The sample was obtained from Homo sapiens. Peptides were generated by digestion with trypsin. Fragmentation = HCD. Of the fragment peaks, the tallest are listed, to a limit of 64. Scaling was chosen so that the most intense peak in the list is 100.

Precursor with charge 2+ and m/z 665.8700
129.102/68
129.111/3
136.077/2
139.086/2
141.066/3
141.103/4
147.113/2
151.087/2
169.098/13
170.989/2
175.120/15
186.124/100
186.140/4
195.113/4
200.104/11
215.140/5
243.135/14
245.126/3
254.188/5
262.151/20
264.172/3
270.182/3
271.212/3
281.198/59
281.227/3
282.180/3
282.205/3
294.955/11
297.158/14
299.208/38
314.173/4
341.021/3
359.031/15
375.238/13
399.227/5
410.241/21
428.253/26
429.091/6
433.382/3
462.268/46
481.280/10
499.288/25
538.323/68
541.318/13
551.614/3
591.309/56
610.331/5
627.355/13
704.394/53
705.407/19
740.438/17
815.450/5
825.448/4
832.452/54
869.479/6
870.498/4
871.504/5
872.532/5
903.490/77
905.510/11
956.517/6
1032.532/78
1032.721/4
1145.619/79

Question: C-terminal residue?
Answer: R, that is, arginine.

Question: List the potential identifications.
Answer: GKLEAQIESLSR, probability 0.99

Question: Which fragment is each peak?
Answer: 169.098 (b2-NH3), 175.120 (y1), 186.124 (b2), 200.104 (internal AQ), 215.140 (internal LE-CO), 243.135 (internal LE), 245.126 (y2-NH3), 262.151 (y2), 271.212 (a3), 281.198 (b3-H2O), 282.180 (b3-NH3), 299.208 (b3), 314.173 (b6++), 375.238 (y3), 410.241 (b4-H2O), 428.253 (b4), 462.268 (y4), 481.280 (b5-H2O), 499.288 (b5), 591.309 (y5), 704.394 (y6), 740.438 (b7), 832.452 (y7), 869.479 (b8), 903.490 (y8), 956.517 (b9), 1032.532 (y9), 1145.619 (y10)

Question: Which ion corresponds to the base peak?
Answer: m/z 186.124, ion b2, the first 2 residues (GK), charge 1+.